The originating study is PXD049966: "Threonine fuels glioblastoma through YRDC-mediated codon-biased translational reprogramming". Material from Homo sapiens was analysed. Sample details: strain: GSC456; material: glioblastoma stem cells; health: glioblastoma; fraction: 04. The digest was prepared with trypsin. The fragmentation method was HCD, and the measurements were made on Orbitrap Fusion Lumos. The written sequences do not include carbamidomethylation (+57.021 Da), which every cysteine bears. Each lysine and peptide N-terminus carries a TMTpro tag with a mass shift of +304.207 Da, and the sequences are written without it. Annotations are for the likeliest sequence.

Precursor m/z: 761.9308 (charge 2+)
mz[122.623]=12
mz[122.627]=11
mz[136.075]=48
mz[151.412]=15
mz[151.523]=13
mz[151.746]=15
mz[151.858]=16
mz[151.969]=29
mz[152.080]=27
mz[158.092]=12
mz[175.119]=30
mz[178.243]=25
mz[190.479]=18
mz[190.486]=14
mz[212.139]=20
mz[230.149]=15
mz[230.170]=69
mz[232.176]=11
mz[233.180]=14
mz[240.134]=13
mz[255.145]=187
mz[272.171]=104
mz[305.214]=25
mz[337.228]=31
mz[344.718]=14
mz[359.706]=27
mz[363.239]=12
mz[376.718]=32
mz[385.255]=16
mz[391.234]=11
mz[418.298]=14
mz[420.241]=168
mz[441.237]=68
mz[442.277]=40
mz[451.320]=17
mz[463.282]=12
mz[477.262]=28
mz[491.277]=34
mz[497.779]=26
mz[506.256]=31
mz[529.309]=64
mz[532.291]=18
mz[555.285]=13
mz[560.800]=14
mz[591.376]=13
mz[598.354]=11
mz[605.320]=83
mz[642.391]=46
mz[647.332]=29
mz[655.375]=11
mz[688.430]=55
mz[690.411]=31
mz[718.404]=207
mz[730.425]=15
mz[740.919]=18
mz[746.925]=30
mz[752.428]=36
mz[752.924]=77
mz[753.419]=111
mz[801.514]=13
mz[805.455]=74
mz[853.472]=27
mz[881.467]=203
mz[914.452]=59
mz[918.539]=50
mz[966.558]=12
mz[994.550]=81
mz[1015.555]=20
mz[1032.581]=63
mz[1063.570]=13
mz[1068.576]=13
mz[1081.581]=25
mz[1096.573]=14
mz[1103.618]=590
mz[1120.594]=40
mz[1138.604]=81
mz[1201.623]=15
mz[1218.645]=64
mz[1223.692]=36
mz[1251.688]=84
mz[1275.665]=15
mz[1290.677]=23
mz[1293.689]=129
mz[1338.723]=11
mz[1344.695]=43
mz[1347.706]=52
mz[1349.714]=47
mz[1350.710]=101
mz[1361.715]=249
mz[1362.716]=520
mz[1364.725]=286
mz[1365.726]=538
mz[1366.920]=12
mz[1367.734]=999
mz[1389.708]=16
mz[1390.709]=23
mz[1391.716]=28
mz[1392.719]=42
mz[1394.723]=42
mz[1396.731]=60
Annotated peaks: 175.119 -> y1 +R, 272.171 -> y2 +P, 385.255 -> y3 +L, 442.277 -> y4 +G, 529.309 -> y5 +S, 642.391 -> y6 +I, 805.455 -> y7 +Y, 918.539 -> y8 +L, 1032.581 -> y9 +N, 1103.618 -> y10 +A, 420.241 -> b1 +D, 491.277 -> b2 +A, 605.320 -> b3 +N, 718.404 -> b4 +L, 881.467 -> b5 +Y, 994.550 -> b6 +I, 1081.581 -> b7 +S, 1138.604 -> b8 +G, 1251.688 -> b9 +L, 158.092 -> y1-17, 255.145 -> y2-17, 1015.555 -> y9-17, 1063.570 -> b7-18, 1120.594 -> b8-18, 463.282 -> a2, 690.411 -> a4, 853.472 -> a5, 966.558 -> a6, 1223.692 -> a9, 752.924 -> parent-18^2+, 753.419 -> parent-17^2+, 136.075 -> Imm-Y, 305.214 -> whole tag
ID: DANLYISGLPR, 99%
Modified residues: only the fixed ones
Elemental formula: C62[13C]7H112N16[15N]2O20
Mass error: -0.4 ppm
Bond coverage: 10 of 10
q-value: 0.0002